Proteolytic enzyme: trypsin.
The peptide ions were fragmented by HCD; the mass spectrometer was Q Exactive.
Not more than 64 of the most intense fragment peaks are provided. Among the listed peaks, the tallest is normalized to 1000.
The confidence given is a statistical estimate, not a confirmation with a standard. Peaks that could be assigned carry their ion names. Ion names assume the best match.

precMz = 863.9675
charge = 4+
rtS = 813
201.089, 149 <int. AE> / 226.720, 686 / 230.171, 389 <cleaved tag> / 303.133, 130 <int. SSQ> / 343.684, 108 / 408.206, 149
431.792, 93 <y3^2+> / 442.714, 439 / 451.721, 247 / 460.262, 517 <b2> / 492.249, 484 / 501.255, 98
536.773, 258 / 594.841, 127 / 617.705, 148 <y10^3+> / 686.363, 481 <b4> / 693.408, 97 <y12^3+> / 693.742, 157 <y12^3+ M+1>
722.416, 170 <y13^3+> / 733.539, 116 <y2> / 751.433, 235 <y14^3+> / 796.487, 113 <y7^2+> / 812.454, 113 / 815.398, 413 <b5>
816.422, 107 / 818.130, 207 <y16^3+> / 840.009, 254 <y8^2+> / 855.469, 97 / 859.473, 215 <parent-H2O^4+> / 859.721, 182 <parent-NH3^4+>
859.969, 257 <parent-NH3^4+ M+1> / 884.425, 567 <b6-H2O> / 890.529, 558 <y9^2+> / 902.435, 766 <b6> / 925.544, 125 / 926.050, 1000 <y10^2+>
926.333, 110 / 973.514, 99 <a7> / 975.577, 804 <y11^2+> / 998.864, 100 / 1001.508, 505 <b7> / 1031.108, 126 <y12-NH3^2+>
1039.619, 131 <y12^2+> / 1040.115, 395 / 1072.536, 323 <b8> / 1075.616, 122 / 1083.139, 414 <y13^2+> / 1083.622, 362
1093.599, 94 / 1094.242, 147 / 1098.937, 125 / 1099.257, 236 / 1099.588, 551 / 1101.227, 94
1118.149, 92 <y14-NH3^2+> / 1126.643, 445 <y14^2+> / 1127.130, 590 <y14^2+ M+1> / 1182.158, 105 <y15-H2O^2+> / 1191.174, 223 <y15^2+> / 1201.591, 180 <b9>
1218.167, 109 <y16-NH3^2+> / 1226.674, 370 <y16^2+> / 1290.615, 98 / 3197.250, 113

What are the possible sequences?
  (tmt)-TEPEESVAESSQVATSNK(tmt)EEEK(tmt)K(tmt) (confidence 90%)

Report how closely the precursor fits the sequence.
We calculate m/z 863.9658, so the error is +2.0 ppm.

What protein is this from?
Sec-independent protein translocase protein TATA, chloroplastic (TATA, Q9LKU2), residues 114 to 136; number of other genes with the same peptide: 1.

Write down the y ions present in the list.
y2, y3, y7, y8, y9, y10, y11, y12, y13, y14, y15 and y16.